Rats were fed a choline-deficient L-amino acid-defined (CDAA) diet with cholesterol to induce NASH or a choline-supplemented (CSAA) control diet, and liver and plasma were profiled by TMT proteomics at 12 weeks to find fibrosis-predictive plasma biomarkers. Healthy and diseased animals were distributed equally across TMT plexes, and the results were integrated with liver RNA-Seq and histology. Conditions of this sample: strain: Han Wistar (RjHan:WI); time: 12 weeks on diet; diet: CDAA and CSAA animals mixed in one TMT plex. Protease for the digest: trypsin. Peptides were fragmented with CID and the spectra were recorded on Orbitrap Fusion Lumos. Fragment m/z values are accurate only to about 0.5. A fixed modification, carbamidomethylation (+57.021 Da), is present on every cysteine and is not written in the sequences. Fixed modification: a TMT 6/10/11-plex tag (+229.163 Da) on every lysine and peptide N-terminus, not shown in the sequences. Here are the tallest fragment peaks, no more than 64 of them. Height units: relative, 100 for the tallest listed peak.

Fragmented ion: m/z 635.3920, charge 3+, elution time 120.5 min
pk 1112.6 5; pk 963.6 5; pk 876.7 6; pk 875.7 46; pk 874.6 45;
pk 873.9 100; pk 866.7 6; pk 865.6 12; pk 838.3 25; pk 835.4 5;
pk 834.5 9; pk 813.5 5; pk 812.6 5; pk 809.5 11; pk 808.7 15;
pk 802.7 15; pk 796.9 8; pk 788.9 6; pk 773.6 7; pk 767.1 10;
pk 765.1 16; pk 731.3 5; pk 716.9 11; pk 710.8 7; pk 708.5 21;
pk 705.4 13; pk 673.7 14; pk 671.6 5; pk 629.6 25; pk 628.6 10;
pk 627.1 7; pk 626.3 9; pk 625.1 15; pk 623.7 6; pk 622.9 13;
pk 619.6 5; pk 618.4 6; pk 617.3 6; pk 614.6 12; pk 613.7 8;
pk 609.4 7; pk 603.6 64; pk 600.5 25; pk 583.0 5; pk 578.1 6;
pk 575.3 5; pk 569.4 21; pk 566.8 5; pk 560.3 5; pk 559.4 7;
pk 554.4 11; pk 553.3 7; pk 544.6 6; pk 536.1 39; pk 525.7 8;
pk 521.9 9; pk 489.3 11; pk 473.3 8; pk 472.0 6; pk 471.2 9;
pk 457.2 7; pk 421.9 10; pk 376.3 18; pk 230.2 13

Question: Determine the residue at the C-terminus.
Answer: It is lysine (K).

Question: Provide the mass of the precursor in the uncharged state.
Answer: Applying (m/z − 1.00728) × 3 yields 1903.154 Da.

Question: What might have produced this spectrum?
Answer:
#1 AALKVEESELK (very strong, 99%)

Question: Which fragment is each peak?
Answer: 376.3: y1; 421.9: b4^2; 457.2: a3; 471.2: b5^2 or y2-H2O; 489.3: y2; 536.1: b6^2; 600.5: b7^2; 618.4: y3; 629.6: p-H2O^3; 705.4: y4; 708.5: b9^2; 765.1: b10^2; 767.1: y9^2; 802.7: y10^2; 834.5: y5; 835.4: y5 M+1; 963.6: y6

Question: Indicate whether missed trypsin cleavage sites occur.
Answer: Missed cleavage count: 1; located after K4.

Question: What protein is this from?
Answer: Ferroportin (Slc40a1, Q923U9), residues 237 to 247.

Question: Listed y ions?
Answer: y1, y2, y3, y4, y5, y6, y9 and y10.

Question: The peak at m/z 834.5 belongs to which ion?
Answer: Assignment for m/z 834.5: y5, i.e. the last 5 residues (ESELK), charge 1+.